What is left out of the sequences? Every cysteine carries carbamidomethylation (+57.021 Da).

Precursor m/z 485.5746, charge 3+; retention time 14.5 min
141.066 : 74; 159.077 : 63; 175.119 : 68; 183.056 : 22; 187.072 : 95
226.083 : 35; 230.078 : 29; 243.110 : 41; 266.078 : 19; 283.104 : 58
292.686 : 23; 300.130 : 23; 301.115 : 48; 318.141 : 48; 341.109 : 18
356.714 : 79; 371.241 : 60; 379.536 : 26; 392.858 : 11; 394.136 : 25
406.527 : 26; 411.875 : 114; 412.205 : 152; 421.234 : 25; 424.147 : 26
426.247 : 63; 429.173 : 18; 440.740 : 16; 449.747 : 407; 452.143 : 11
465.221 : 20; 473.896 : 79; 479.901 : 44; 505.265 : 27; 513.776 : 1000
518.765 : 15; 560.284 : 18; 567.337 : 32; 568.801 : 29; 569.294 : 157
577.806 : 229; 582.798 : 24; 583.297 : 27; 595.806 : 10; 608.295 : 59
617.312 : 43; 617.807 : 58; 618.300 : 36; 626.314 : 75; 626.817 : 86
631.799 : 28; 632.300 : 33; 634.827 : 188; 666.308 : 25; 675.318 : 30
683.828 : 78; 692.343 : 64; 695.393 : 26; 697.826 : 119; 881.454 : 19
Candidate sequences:
1. ADNQGAGEQGRPVR: 99%
Mods: none | Formula: C57H95N23O22 | Calculated mass: 1453.7022 Da | From protein: Y-box-binding protein 1 (YBX1, P67809) | Residues: 221-234 | Taxon: Homo sapiens | Measured neutral mass: 1453.702 Da | Order taken from the database: G5-A6, G10-R11, P12-V13
Annotation:
159.077 → a(2)
175.119 → y(1)
187.072 → b(2)
230.078 → internal DN
243.110 → internal NQ
283.104 → b(3)-H2O
292.686 → y(5)(2+)
300.130 → internal NQG
301.115 → b(3)
356.714 → y(6)(2+)
371.241 → y(3)
421.234 → y(7)(2+)
429.173 → b(4)
440.740 → y(8)-H2O(2+)
449.747 → y(8)(2+)
479.901 → precursor-NH3(3+)
505.265 → y(10)-NH3(2+)
513.776 → y(10)(2+)
567.337 → y(5)-NH3
568.801 → y(11)-H2O(2+)
569.294 → y(11)-NH3(2+)
577.806 → y(11)(2+)
626.314 → y(12)-NH3(2+)
626.817 → y(12)-NH3(2+) 13C
631.799 → b(13)-H2O(2+)
632.300 → b(13)-H2O(2+) 13C
634.827 → y(12)(2+)
683.828 → y(13)-NH3(2+)
692.343 → y(13)(2+)
695.393 → y(6)-NH3
881.454 → y(8)-NH3

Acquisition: The sample originates from Homo sapiens. Experimental condition: run type: fraction series; strain: Jurkat; material: cell lysate; extract: ubiquitinated peptides (COFRADIC enrichment); method: Q Exactive. For these spectra the fragmentation method was HCD.